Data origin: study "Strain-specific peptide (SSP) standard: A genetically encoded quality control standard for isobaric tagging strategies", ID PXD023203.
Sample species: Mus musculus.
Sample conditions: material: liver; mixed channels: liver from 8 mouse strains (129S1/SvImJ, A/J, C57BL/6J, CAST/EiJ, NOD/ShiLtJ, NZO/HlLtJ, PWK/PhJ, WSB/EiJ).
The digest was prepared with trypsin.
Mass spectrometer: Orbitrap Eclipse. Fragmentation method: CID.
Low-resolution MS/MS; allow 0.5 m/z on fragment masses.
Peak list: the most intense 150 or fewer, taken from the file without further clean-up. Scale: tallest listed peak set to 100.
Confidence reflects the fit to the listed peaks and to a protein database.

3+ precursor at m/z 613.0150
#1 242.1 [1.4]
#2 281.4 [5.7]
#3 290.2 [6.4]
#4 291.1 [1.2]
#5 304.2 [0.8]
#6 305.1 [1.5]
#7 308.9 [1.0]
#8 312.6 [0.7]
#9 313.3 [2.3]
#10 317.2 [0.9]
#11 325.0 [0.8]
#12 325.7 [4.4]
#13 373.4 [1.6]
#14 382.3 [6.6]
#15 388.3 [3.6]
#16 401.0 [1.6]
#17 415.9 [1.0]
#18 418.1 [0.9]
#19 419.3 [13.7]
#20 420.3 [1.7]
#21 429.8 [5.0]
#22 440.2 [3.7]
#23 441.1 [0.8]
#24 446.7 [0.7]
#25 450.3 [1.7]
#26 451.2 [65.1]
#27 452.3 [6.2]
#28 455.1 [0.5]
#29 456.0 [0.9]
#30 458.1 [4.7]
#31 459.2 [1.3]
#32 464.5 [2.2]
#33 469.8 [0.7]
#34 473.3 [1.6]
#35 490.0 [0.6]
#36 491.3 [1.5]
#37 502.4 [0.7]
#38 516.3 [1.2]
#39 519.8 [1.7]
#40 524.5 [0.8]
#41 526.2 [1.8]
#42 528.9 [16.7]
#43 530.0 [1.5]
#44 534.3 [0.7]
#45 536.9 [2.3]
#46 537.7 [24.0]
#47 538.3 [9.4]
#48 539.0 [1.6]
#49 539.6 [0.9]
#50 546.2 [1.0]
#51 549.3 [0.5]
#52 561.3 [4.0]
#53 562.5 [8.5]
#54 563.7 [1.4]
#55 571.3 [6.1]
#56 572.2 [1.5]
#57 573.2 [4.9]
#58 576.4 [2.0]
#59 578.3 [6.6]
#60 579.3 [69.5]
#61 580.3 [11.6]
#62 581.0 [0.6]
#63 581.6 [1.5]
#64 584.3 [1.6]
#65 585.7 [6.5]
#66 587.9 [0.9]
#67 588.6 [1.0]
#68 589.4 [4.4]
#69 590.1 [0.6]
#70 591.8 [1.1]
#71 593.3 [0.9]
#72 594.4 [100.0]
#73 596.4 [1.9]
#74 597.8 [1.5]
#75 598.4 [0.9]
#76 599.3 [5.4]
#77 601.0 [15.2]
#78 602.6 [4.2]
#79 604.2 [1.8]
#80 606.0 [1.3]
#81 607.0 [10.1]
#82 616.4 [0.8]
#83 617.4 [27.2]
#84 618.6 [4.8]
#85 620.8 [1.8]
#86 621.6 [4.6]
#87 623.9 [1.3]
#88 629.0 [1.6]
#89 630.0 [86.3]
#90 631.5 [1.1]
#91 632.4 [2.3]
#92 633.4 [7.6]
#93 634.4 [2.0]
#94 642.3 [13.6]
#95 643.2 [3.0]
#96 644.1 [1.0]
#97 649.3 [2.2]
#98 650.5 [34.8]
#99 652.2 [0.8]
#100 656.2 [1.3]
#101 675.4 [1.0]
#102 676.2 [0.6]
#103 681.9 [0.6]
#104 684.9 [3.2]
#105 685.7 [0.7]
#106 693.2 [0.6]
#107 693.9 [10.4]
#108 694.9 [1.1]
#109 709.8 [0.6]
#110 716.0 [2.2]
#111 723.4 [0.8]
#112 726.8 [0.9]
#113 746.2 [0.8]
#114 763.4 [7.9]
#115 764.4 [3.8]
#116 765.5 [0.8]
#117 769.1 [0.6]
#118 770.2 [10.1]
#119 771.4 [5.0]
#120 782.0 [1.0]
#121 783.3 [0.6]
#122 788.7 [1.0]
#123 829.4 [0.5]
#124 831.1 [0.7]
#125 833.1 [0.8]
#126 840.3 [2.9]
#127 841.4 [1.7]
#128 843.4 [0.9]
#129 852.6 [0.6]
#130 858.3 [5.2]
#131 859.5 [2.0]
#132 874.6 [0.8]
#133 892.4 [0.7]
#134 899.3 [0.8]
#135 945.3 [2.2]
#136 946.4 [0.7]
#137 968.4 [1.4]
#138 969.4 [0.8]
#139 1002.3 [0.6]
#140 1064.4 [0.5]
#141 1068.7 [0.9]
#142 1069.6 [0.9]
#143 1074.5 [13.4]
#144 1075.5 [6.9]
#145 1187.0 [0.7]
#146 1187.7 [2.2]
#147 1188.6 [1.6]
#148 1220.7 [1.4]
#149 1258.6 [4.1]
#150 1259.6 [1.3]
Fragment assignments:
* 451.2 = y_1
* 579.3 = y_2
* 290.2 = y_2++
* 650.5 = y_3
* 325.7 = y_3++
* 763.4 = y_4
* 382.3 = y_4++
* 562.5 = y_8++
* 419.3 = b_1
* 617.4 = b_3
* 858.3 = b_6
* 429.8 = b_6++
* 945.3 = b_7
* 1074.5 = b_8
* 537.7 = b_8++
* 1187.7 = b_9
* 594.4 = b_9++
* 1258.6 = b_10
* 630.0 = b_10++
* 693.9 = b_11++
* 632.4 = y_3-H2O
* 633.4 = y_3-NH3
* 599.3 = b_3-H2O
* 528.9 = b_8-H2O++
* 684.9 = b_11-H2O++
* 589.4 = a_3
* 607.0 = precursor-H2O+++
* 420.3 = b_1 isotope
* 452.3 = y_1 isotope
* 580.3 = y_2 isotope
* 618.6 = b_3 isotope
* 634.4 = y_3-NH3 isotope
* 764.4 = y_4 isotope
* 859.5 = b_6 isotope
* 946.4 = b_7 isotope
* 1075.5 = b_8 isotope
* 1188.6 = b_9 isotope
* 1259.6 = b_10 isotope
Top candidate: (tmtpro)-NPTPGSSELAQK(tmtpro)
Est. probability: 99%
Could also be: -
Calculated mass: 1836.0238 Da
Cleavages seen: 9 of 11
Protein match: Arylacetamide deacetylase (Aadac, Q99PG0)
Species: Mus musculus
Measured neutral mass: 1836.023 Da
Order not fixed by the main ion series: P2-T3, G5-S6